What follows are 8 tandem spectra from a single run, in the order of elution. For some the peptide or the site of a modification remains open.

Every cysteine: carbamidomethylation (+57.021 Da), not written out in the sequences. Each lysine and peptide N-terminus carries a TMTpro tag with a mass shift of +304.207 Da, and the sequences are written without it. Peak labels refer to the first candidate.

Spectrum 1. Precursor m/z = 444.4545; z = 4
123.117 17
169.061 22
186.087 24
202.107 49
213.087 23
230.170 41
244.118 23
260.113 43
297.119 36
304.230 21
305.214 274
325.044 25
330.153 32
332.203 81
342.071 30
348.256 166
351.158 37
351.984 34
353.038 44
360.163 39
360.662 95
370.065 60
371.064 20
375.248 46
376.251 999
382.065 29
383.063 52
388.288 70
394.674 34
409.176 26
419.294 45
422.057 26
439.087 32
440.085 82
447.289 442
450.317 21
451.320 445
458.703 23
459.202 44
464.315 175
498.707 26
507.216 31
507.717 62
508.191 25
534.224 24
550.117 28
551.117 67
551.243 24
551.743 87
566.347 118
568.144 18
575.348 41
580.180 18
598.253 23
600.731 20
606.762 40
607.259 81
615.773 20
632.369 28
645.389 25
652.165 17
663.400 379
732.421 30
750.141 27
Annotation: no assignments
Top candidate: none found

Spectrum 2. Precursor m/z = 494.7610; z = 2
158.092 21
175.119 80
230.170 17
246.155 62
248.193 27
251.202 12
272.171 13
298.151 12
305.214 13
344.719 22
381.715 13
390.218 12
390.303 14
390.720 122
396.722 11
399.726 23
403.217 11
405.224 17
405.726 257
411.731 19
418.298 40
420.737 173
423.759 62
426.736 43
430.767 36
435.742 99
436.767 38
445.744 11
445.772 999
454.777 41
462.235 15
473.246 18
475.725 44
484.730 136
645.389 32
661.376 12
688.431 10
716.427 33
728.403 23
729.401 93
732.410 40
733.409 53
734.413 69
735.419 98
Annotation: no assignments
Top candidate: none found

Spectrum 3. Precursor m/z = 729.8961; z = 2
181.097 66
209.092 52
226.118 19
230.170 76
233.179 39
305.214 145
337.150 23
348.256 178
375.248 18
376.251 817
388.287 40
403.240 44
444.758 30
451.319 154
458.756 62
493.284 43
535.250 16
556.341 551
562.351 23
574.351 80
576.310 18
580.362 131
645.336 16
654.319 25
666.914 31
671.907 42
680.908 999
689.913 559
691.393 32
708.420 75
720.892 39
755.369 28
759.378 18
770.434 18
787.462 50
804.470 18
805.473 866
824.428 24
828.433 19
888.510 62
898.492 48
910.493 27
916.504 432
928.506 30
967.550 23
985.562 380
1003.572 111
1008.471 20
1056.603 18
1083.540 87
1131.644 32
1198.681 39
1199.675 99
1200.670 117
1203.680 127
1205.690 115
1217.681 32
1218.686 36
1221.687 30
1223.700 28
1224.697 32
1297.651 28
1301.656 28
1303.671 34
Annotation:
- y1 +K, 451.32
- y2 +E, 580.36
- y3 +Q, 708.42
- y4 +P, 805.47
- y4(2+), 403.24
- y6 +PT[Phospho], 1083.54
- b1 +A, 376.25
- b3 +PT[Phospho], 654.32
- b6 +PQE, 1008.47
- y2-H2O, 562.35
- y3-NH3, 691.39
- y4-H2O, 787.46
- y5-H3PO4, 888.51
- y5-H3PO4(2+), 444.76
- y6-H3PO4, 985.56
- y6-H3PO4(2+), 493.28
- b3-H3PO4, 556.34
- b6-H3PO4, 910.49
- a1, 348.26
- precursor-H3PO4(2+), 680.91
- precursor-H2O(2+), 720.89
- int. PQ, 226.12
- tag ion, 305.21
Top candidate: APT[Phospho]PQEK
Conf.: 0.99
Modified residues: phosphorylation on T3
From protein: General transcription factor IIF subunit 1 (GTF2F1, P35269)
Protein positions: 329-335
Residues whose order the peaks leave open: P2-T3

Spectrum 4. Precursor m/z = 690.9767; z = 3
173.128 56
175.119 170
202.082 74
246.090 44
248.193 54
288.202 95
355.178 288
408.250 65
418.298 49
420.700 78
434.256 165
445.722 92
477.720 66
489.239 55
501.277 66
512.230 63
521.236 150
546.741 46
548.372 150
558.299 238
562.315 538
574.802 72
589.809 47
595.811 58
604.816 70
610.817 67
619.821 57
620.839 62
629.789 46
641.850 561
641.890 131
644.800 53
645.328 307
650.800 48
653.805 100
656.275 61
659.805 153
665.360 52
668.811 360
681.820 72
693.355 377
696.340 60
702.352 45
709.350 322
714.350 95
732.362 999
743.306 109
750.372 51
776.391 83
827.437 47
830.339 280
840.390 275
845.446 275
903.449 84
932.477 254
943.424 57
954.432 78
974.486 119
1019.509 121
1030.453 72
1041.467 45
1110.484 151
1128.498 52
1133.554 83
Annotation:
- y1 +R, 175.12
- y2 +L, 288.20
- y6, 656.28
- y7 +S, 743.31
- y8 +S, 830.34
- y9 +I, 943.42
- y10 +S, 1030.45
- b1 +E, 434.26
- b2 +Q, 562.32
- b3 +M[Oxidation], 709.35
- b4 +M, 840.39
- b5 +N, 954.43
- b6 +S, 1041.47
- b7 +S, 1128.50
- y5-H3PO4, 501.28
- y6-H3PO4, 558.30
- y7-H3PO4, 645.33
- y8-H3PO4, 732.36
- y9-H3PO4, 845.45
- y10-H3PO4, 932.48
- y11-H3PO4, 1019.51
- y12-H3PO4, 1133.55
- b4-CH4SO, 776.39
- b7-H2O, 1110.48
- int. NS, 202.08
- int. MN, 246.09
Top candidate: EQM[Oxidation]MNSSISSGSGS[Phospho]LR
Conf.: 0.65
Not ruled out: EQM[Oxidation]MNSSISSGS[Phospho]GSLR, 0.20; EQMM[Oxidation]NSSISSGSGS[Phospho]LR, 0.15
From protein: Disks large homolog 1 (DLG1, Q12959)
Protein positions: 562-577

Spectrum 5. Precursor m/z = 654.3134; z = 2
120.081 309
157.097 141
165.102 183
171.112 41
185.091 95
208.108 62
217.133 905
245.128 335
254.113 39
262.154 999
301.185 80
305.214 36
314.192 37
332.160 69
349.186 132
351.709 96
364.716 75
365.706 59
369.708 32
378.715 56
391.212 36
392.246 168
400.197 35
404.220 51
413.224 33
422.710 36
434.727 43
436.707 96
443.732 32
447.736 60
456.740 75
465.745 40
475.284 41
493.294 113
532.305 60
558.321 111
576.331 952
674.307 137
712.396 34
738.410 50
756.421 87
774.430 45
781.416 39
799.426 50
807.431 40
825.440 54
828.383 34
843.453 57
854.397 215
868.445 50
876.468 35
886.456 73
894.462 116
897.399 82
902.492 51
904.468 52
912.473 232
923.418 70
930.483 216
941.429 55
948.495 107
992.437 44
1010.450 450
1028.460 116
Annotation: no assignments
Top candidate: no peptide assigned

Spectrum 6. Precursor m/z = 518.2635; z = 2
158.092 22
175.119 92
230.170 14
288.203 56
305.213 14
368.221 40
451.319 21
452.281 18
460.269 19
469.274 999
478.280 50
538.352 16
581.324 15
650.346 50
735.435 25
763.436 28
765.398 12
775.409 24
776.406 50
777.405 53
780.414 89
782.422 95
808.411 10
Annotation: no assignments
Top candidate: no peptide assigned

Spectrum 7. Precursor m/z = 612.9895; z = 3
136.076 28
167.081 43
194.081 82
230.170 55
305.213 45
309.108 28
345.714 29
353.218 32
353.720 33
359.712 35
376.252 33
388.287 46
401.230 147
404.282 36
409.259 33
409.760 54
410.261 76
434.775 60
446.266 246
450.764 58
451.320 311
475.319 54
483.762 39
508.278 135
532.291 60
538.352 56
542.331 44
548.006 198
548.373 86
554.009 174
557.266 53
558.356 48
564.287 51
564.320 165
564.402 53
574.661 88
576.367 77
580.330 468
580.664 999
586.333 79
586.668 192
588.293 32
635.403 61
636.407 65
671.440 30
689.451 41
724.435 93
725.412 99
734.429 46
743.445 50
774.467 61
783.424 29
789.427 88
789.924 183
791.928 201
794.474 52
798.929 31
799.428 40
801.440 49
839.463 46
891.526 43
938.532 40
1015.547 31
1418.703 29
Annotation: no assignments
Top candidate: no peptide assigned

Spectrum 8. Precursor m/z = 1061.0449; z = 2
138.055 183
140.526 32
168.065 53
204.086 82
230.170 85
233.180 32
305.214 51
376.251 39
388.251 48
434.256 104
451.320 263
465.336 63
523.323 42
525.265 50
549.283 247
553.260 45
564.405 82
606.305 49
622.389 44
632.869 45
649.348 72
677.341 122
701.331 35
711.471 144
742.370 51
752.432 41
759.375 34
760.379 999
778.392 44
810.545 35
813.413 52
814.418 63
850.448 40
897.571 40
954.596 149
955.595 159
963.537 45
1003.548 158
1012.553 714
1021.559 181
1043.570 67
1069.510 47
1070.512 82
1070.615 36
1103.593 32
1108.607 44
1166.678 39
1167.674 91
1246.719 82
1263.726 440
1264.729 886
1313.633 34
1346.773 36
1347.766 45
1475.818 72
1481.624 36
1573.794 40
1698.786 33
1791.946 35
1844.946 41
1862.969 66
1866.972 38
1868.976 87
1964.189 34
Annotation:
- y1 +K, 451.32
- y2 +I, 564.41
- y3 +F, 711.47
- y4 +V, 810.55
- y5 +S, 897.57
- y6 +G, 954.60
- y8 +PD, 1166.68
- y9 +P, 1263.73
- b1 +E, 434.26
- b2 +D, 549.28
- b3 +G, 606.31
- b4 +A, 677.34
- y10-H3PO4, 1346.77
- y12-NH3(2+), 778.39
- b5-H3PO4, 760.38
- b8-H3PO4, 1069.51
- a4, 649.35
- int. PPDGSV, 553.26
- tag ion, 305.21
- y6 isotope, 955.60
- y10-H3PO4 isotope, 1347.77
Top candidate: EDGAT[Phospho]PPDGSVFIK
Conf.: 0.99
Modified residues: phosphorylation on T5
From protein: Tetratricopeptide repeat protein 33 (TTC33, Q6PID6)
Protein positions: 247-260
Residues whose order the peaks leave open: P7-D8

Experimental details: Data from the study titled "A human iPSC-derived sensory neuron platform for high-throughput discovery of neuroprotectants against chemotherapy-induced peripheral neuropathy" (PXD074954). Sample origin: Homo sapiens. The study builds a human iPSC-derived sensory neuron model of paclitaxel-induced axon degeneration and screens kinase inhibitors for neuroprotection, identifying STE20 kinases (MAP4K4, MINK1, TNIK) as targets. This dataset holds the 24 high-pH reversed-phase fractions of one TMTpro 18plex phosphoproteome multiplex, in which the compared conditions are mixed within each run. SDS lysis, reduction/alkylation, methanol/chloroform precipitation, Lys-C/trypsin digestion, Fe-NTA phosphopeptide enrichment, TMTpro 18plex labelling, high-pH reversed-phase fractionation into 24 fractions, LC-MS/MS on Orbitrap Ascend. Conditions of this sample: run type: fraction series; extract: Fe-NTA phosphopeptide enrichment; fraction: 4. Digestion protease: trypsin. Fragmentation: HCD; instrument: Orbitrap Ascend.